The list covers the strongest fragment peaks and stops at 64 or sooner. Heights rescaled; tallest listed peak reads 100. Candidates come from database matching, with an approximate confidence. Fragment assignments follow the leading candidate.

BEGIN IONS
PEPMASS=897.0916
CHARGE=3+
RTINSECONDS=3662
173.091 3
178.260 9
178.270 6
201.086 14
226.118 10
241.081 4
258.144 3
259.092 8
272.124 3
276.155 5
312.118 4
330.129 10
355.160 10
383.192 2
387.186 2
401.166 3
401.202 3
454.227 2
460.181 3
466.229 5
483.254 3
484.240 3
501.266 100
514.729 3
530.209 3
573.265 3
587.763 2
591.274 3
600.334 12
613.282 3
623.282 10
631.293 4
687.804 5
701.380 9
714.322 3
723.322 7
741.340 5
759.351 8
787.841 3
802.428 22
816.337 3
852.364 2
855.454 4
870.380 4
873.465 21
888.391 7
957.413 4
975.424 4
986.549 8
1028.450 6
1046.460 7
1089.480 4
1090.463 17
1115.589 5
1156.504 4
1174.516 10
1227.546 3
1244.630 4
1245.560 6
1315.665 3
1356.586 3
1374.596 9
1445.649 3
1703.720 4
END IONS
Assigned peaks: 276.16 = y2 +EK; 501.27 = y4 +PQ; 600.33 = y5 +V; 701.38 = y6 +T; 802.43 = y7 +T; 873.47 = y8 +A; 986.55 = y9 +L; 1115.59 = y10 +E; 1244.63 = y11 +E; 1315.67 = y12 +A; 401.20 = b4; 631.29 = b6 +TE; 759.35 = b8 +GA; 888.39 = b9 +E; 975.42 = b10 +S; 1046.46 = b11 +A; 1174.52 = b12 +Q; 1245.56 = b13 +A; 1374.60 = b14 +E; 1703.72 = b17 +AEE; 258.14 = y2-H2O; 387.19 = y3-NH3; 483.25 = y4-H2O; 855.45 = y8-H2O; 383.19 = b4-H2O; 484.24 = b5-H2O; 613.28 = b6-H2O; 741.34 = b8-H2O; 870.38 = b9-H2O; 957.41 = b10-H2O; 1028.45 = b11-H2O; 1156.50 = b12-H2O; 1227.55 = b13-H2O; 1356.59 = b14-H2O; 173.09 = AT internal; 201.09 = AE internal; 226.12 = PQ internal; 241.08 = EE-H2O internal; 259.09 = EE internal; 272.12 = AEA internal; 312.12 = EAE-H2O internal; 330.13 = EAE internal; 355.16 = PQE internal; 401.17 = AEAE internal; 454.23 = VPQE internal
Proposed peptide: IGTETEGAESAQAEAEELATTVPQEK, probability 0.99
Mods: none
Elemental formula: C111H181N29O48
Backbone bonds with an ion: 18 of 25
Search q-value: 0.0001
Order not fixed by the main ion series: I1-E4, T5-E6, G7-A8, P23-Q24, E25-K26

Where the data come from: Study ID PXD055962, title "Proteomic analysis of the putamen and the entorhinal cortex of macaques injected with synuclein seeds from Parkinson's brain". Putamen and entorhinal cortex patches lysed in RIPA; 5 µg protein short SDS-PAGE, in-gel trypsin digestion, peptide extraction; label-free LC-MS/MS on Orbitrap Fusion Lumos. The sample: organism: Papio (baboon). The protease used was trypsin. The spectra come from Orbitrap Fusion Lumos, and fragmentation was by HCD.